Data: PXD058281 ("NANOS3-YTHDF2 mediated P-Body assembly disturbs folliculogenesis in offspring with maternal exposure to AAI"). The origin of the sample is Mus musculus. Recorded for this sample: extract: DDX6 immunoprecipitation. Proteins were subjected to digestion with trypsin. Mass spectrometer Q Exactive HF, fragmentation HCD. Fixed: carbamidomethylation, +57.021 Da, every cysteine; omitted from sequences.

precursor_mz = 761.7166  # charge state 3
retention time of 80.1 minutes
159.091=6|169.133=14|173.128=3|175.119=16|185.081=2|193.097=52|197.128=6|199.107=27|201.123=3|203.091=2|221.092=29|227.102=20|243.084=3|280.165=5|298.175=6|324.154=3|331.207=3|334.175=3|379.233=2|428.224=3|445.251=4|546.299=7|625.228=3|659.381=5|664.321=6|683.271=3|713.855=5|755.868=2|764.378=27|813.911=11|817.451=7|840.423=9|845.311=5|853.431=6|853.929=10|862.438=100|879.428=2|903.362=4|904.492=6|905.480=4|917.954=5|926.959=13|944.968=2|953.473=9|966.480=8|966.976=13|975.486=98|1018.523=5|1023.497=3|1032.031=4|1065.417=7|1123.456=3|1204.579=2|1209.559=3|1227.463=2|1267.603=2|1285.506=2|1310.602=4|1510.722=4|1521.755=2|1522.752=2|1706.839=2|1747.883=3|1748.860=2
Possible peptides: not identified